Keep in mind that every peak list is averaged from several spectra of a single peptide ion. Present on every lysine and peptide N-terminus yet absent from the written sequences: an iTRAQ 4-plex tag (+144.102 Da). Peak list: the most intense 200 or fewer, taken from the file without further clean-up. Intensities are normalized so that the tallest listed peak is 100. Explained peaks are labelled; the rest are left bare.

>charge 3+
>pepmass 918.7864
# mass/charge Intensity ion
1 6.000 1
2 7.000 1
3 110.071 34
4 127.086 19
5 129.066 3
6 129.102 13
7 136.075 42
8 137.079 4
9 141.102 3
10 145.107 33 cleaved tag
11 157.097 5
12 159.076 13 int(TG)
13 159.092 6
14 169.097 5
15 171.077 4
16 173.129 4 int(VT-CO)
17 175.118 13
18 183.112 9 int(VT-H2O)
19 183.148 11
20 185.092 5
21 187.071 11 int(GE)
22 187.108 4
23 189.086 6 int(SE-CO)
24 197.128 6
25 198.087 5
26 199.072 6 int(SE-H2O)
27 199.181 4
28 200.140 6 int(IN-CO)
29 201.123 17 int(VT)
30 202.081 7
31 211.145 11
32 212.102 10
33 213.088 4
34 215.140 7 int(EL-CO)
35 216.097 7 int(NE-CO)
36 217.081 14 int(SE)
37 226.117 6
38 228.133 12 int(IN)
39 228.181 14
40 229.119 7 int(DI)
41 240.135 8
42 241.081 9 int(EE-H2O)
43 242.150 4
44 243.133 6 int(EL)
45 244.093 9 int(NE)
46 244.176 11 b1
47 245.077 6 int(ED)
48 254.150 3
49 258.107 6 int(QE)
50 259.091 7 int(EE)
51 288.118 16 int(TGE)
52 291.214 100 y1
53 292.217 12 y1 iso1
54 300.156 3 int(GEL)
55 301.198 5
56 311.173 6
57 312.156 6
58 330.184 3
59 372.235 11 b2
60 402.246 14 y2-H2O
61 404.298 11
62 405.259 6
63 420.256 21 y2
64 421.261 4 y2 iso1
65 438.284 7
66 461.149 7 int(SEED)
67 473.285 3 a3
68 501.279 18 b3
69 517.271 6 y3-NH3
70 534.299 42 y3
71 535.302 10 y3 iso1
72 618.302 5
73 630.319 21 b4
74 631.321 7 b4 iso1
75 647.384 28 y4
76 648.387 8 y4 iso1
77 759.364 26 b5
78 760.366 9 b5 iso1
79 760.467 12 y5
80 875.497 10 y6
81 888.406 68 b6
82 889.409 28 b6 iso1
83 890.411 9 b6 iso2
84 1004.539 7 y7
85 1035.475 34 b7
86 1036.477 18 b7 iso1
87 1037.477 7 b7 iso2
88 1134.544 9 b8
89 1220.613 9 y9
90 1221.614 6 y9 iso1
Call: VQEEEEFVTGELSEEDIINEK
Conf.: 99%
Mods: only the fixed ones
Molecular formula: C113[13C]6H188N26[15N]2O46
Order not shown by the fragments: T9-L12, S13-E14

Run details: In terms of species, the sample is from Plasmodium falciparum. Peptide fragmentation: HCD.